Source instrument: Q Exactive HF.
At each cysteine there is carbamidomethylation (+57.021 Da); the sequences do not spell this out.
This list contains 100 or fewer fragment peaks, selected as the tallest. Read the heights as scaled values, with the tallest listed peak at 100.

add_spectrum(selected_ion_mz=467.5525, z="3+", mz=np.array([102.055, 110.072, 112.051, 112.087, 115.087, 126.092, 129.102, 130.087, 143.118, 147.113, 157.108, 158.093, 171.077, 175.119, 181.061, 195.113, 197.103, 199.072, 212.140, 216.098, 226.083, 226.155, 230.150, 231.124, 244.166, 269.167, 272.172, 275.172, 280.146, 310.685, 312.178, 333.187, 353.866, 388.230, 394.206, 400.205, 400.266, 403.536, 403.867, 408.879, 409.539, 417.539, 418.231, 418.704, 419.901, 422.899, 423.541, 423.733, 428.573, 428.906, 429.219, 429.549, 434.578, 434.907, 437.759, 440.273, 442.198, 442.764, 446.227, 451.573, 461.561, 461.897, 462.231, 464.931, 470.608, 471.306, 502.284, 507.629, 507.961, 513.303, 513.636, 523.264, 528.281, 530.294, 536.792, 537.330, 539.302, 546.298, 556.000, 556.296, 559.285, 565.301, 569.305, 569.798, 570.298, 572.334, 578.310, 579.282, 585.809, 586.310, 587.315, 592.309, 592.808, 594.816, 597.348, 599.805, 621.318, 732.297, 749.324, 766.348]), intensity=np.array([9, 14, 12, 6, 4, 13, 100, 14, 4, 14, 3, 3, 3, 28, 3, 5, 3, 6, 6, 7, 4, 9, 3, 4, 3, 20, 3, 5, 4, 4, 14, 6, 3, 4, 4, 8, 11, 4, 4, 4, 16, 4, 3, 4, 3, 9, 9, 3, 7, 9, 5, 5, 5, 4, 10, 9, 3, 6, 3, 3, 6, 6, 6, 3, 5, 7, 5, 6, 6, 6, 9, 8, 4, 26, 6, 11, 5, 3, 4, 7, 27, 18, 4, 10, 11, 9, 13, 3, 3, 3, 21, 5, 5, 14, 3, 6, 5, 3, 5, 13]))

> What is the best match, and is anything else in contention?
1) NEGRPET[Phospho]PKHR: firm

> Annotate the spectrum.
175.119 y1 | 312.178 y2 | 440.273 y3 | 537.330 y4 | 269.167 y4^2+ | 579.282 y9^2+ | 157.108 y1-H2O | 158.093 y1-NH3 | 310.685 y5-H3PO4^2+ | 423.733 y7-H3PO4^2+ | 530.294 y9-H3PO4^2+ | 594.816 y10-H3PO4^2+ | 226.083 b2-H2O | 766.348 b7-H3PO4 | 216.098 a2 | 102.055 immonium E | 110.072 immonium H | 112.087 immonium R-NH3

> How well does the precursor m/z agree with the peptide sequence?
Error in ppm: -0.1 (calculated m/z 467.5525).